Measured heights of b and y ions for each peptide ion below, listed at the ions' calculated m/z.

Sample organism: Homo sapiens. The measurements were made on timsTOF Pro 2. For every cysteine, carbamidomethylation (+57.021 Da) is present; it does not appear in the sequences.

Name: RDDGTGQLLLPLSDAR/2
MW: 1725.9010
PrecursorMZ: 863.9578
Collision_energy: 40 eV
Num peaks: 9
246.156 100 y2
387.162 84 b3
658.352 35 y6
843.396 31 b8
956.480 26 b9
1069.564 43 b10
1340.753 16 y13
1481.759 13 b14
1552.797 40 b15

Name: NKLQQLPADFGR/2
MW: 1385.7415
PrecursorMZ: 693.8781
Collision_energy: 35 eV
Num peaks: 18
232.140 10 y2
243.145 12 b2
356.229 50 b3
379.209 33 y3
484.288 23 b4
494.236 6 y4
565.273 12 y5
612.346 27 b5
662.326 100 y6
725.430 17 b6
775.410 24 y7
822.483 2 b7
903.468 36 y8
1008.547 4 b9
1031.527 41 y9
1144.611 30 y10
1155.616 5 b10
1212.637 3 b11

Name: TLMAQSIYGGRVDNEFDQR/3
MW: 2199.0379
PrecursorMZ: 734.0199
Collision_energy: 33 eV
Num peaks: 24
215.139 55 b2
303.178 54 y2
346.180 61 b3
417.217 30 b4
545.275 7 b5
565.273 19 y4
589.781 25 y9²⁺
589.803 34 b11²⁺
618.292 16 y10²⁺
632.307 7 b6
646.803 47 y11²⁺
696.851 17 b13²⁺
728.334 53 y12²⁺
745.391 7 b7
784.876 24 y13²⁺
808.358 17 y6
828.392 36 y14²⁺
892.422 32 y15²⁺
927.940 73 y16²⁺
965.476 7 b9
993.460 100 y17²⁺
1050.002 7 y18²⁺
1178.555 8 y9
1178.599 17 b11

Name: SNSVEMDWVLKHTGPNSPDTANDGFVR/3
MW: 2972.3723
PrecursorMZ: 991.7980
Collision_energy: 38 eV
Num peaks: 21
388.183 70 b4
478.277 15 y4
707.347 14 y6
723.834 100 y14²⁺
763.293 66 b7
764.367 28 b13²⁺
842.887 61 y16²⁺
879.432 72 y8
906.935 14 y17²⁺
941.941 51 b17²⁺
963.477 64 y18²⁺
994.459 81 y9
1013.011 14 y19²⁺
1091.512 15 y10
1106.051 61 y20²⁺
1229.084 61 y22²⁺
1293.606 16 y23²⁺
1343.140 36 y24²⁺
1386.656 38 y25²⁺
1446.661 28 y14
1527.726 65 b13